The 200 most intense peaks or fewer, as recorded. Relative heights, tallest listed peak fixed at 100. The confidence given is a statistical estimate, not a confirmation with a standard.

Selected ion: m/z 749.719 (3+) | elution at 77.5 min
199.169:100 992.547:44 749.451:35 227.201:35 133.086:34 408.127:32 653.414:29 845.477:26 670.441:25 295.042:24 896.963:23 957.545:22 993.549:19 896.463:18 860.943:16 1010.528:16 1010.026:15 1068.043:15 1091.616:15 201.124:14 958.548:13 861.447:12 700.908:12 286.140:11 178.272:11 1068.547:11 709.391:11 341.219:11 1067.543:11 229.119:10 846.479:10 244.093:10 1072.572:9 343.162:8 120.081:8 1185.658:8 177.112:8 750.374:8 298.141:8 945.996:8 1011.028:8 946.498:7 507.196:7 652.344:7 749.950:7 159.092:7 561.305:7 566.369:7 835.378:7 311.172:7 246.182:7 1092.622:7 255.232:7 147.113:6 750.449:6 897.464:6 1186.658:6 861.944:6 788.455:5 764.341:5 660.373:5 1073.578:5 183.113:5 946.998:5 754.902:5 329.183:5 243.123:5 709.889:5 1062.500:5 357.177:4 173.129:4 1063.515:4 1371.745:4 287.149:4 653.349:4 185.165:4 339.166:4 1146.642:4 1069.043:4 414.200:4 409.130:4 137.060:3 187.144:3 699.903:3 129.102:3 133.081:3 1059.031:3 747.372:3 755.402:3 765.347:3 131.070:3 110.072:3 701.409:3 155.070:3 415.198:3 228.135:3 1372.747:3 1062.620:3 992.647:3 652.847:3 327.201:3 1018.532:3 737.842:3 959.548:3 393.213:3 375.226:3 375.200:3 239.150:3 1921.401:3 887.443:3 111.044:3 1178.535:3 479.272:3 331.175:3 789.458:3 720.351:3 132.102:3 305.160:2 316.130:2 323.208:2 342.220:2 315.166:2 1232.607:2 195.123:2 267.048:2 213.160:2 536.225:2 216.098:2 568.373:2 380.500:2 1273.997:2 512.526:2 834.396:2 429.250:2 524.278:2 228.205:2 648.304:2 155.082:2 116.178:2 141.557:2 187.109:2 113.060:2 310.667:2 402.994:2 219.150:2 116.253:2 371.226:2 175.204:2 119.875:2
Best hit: IDGAVAPDHWLDPSIVWEVK
Match probability: 99%
PTMs: none; Monoisotopic mass: 2246.1372 Da; Intensity explained: 34%; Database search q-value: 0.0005; Protein match: DNA ligase 1 (Lig1, P37913); Protein positions: 824-843; Taxon: Mus musculus; Measured neutral mass: 2246.135 Da
Peaks accounted for: 147.113 [y1]; 246.182 [y2]; 375.226 [y3]; 561.305 [y4]; 660.373 [y5]; 957.545 [y8]; 479.272 [y8^2]; 1072.572 [y9]; 1185.658 [y10]; 1371.745 [y11]; 754.902 [y12^2]; 860.943 [y14^2]; 896.463 [y15^2]; 945.996 [y16^2]; 1010.026 [y18^2]; 1067.543 [y19^2]; 229.119 [b2]; 286.140 [b3]; 357.177 [b4]; 1062.500 [b10]; 129.102 [y1-H2O]; 1059.031 [y19-NH3^2]; 339.166 [b4-H2O]; 201.124 [a2]; 329.183 [a4]; 228.135 [internal-GAV]; 244.093 [internal-DGA]; 343.162 [internal-DGAV]; 415.198 [internal-WLD]; 536.225 [internal-PDHW]; 764.341 [internal-PDHWLD]; 110.072 [imm. H]; 159.092 [imm. W]; 755.402 [y12^2 isotope]; 765.347 [internal-PDHWLD isotope]; 861.447 [y14^2 isotope]; 861.944 [y14^2 2nd isotope]; 896.963 [y15^2 isotope]; 897.464 [y15^2 2nd isotope]; 946.498 [y16^2 isotope]; 946.998 [y16^2 2nd isotope]; 958.548 [y8 isotope]; 959.548 [y8 2nd isotope]; 1010.528 [y18^2 isotope]; 1011.028 [y18^2 2nd isotope]; 1068.043 [y19^2 isotope]; 1068.547 [y19^2 2nd isotope]; 1069.043 [y19^2 3rd isotope]; 1073.578 [y9 isotope]; 1186.658 [y10 isotope]; 1372.747 [y11 isotope]

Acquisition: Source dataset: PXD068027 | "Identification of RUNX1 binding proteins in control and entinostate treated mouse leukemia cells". The sample was taken from Mus musculus. The sample: strain: CM+ leukemia cells (Cbfb+/56M, Mx1-Cre+), mixed C57BL/6;129S background; material: leukemia cells, nuclear lysate; health: acute myeloid leukemia; treatment: vehicle (DMSO); time: 24 h; extract: anti-RUNX1 immunoprecipitation. Enzymatic digestion was performed using trypsin. Setup: Orbitrap Fusion Lumos, HCD.